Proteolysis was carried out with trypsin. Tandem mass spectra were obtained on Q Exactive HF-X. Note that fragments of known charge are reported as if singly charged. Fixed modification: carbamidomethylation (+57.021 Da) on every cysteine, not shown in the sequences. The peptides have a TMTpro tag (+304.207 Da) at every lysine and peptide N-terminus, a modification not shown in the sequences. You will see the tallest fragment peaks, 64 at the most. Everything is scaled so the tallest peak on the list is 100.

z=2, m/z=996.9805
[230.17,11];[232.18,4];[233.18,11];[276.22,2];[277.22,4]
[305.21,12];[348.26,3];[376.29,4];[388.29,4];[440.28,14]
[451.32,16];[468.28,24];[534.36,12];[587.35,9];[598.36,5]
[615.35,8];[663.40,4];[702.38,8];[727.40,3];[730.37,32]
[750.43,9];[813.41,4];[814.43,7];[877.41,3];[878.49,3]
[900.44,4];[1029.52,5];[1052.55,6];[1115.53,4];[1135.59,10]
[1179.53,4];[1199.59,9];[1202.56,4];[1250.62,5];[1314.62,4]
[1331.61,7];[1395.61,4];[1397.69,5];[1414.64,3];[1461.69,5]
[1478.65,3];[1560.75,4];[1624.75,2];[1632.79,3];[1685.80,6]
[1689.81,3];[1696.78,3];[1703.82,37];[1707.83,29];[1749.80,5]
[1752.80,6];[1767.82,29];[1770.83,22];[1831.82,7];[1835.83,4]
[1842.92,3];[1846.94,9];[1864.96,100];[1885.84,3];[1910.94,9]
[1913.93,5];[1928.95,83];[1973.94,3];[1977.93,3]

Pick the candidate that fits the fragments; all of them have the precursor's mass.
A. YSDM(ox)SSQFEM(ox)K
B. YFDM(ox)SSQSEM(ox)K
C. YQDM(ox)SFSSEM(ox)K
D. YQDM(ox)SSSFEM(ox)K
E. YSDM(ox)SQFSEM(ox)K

Choice B (YFDM(ox)SSQSEM(ox)K). Compare the matched b and y ions: 5 for A, 11 for B, 7 for C, 5 for D and 7 for E.

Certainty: 0.99
Peak annotations:
305.21: whole tag
440.28: a1
451.32: y1
468.28: b1
534.36: y2-CH4SO
587.35: a2
598.36: y2
615.35: b2
663.40: y3-CH4SO
702.38: a3
727.40: y3
730.37: b3
750.43: y4-CH4SO
813.41: b4-CH4SO
814.43: y4
877.41: b4
878.49: y5-CH4SO
900.44: b5-CH4SO
1029.52: y6
1052.55: y7-CH4SO
1115.53: b7-CH4SO
1179.53: b7
1199.59: y8-CH4SO
1202.56: b8-CH4SO
1314.62: y9-CH4SO
1331.61: b9-CH4SO
1395.61: b9
1461.69: y10-CH4SO
1478.65: b10-CH4SO